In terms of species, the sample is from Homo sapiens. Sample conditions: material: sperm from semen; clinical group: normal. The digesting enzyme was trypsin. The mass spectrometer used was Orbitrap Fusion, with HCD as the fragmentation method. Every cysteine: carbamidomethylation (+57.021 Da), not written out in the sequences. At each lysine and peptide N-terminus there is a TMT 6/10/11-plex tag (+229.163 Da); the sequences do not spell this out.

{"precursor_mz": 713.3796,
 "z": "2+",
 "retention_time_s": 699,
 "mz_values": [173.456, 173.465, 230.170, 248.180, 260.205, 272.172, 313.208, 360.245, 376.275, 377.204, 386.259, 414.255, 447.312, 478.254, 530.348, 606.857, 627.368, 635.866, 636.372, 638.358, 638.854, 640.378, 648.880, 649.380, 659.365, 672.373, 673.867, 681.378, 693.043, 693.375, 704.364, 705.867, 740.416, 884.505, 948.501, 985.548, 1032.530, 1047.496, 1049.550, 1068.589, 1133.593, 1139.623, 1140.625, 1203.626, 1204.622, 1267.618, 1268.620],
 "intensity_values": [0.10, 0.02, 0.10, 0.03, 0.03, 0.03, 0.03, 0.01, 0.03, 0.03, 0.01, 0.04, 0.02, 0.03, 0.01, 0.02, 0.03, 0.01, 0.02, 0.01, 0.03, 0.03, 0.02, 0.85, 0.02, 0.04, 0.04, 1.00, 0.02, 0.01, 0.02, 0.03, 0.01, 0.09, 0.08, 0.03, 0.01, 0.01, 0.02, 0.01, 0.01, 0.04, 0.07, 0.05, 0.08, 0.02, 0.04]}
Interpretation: M[Oxidation]TPEQM[Oxidation]AK
Confidence: fairly high
Chemical formula: C54[13C]8H106N12[15N]2O19S2
Calculated mass: 1424.7409 Da
Mass error: +2.6 ppm
Cleavages seen: 4 of 7
Order not fixed by the main ion series: P3-M6
Peak labels:
* 230.170 = intact tag
* 376.275 = y1+
* 377.204 = b1+
* 414.255 = b2-CH4SO+
* 447.312 = y2+
* 478.254 = b2+
* 530.348 = y3-CH4SO+
* 681.378 = prec-CH4SO++
* 884.505 = y6-CH4SO+
* 948.501 = y6+
* 985.548 = y7-CH4SO+
* 1032.530 = y7-NH3+
* 1049.550 = y7+